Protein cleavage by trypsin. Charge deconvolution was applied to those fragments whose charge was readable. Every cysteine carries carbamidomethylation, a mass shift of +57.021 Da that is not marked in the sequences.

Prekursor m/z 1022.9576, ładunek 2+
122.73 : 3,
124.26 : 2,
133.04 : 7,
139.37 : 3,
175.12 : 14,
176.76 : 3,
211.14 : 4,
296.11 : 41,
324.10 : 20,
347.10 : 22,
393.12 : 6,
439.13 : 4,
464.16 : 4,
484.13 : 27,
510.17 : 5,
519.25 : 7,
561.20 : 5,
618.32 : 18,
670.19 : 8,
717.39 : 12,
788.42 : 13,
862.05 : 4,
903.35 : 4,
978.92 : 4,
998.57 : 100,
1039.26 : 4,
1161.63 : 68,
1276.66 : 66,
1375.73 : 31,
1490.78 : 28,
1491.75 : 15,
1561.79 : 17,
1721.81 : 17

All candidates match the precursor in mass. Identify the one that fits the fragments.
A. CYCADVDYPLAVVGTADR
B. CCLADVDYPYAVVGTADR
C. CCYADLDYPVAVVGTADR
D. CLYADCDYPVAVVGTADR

Answer: A
b and y ions matched: 14 for A, 5 for B, 9 for C and 5 for D.

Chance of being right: 0.99
Identified fragments:
175.12,y1+
519.25,y5+
618.32,y6+
717.39,y7+
788.42,y8+
998.57,y10+
1161.63,y11+
1276.66,y12+
1375.73,y13+
1561.79,y15+
1721.81,y16+
324.10,b2+
484.13,b3+
670.19,b5+
133.04,a1+
296.11,a2+
347.10,int(CAD)
510.17,int(YCAD)